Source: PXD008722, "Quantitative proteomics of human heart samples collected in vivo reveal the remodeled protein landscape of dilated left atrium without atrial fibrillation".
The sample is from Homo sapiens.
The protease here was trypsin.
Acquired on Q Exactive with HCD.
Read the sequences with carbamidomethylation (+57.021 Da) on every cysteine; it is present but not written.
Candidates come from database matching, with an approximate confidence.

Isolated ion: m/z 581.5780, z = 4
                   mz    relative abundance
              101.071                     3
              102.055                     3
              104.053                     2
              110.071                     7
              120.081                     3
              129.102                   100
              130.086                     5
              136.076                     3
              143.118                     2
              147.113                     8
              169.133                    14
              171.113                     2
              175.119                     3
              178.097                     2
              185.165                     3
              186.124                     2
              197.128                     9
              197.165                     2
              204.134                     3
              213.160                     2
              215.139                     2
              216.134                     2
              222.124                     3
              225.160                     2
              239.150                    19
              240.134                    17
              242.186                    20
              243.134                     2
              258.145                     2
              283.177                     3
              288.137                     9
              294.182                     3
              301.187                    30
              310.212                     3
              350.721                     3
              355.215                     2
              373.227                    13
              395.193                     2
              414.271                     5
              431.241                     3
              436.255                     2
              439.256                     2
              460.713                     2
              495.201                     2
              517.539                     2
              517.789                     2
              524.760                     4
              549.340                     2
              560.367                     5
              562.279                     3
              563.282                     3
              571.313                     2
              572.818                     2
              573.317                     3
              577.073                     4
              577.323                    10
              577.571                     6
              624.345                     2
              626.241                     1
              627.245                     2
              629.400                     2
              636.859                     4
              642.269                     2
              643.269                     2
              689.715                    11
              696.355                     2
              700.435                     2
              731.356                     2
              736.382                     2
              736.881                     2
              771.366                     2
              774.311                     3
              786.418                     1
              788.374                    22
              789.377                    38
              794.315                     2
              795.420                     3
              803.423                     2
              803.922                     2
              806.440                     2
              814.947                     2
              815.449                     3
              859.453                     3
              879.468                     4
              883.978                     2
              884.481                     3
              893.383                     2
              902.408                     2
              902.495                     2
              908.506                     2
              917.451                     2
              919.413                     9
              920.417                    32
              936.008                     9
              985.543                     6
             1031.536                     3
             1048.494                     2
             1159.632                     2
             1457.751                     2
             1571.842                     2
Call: QKPVLEEQVIKESDASKIPGK
P(correct): 0.99
PTMs: none
Elemental formula: C102H175N27O34
Calculated monoisotopic mass: 2322.2795 Da
Mass error: +1.5 ppm
Backbone bonds with an ion: 15 of 20
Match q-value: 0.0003
Protein match: Kinectin (KTN1, Q86UP2)
Protein positions: 121-141
Taxon: Homo sapiens
Precursor neutral mass: 2322.283 Da
Residues the ladder does not order: Q1-K2, E7-V9, S13-D14, S16-K17
Peak annotations:
129.102: y1-H2O
301.187: y3
239.150: b2-H2O
240.134: b2-NH3
689.715: y19^3
577.323: parent-NH3^4
936.008: y17^2
147.113: y1
577.571: parent-NH3^4 13C
985.543: y18^2
130.086: y1-NH3
414.271: y4
879.468: y16^2
577.073: parent-H2O^4
636.859: y12^2
120.081: b2-H2O^2
350.721: y7^2
884.481: y9-H2O
102.055: imm E
101.071: a1
815.449: y15^2 13C
204.134: y2
1031.536: y10
283.177: y3-H2O
310.212: int. PVL
803.922: b14-NH3^2
436.255: b4-NH3
902.495: y9
517.539: y19^4
814.947: y15^2
517.789: y19^4 13C
1159.632: y11
806.440: b7-H2O
439.256: int. PVLE
696.355: int. PVLEEQ
700.435: y7
624.345: y17^3
571.313: y11-H2O^2
549.340: b5-NH3
629.400: y6
186.124: y2-H2O
803.423: b14-H2O^2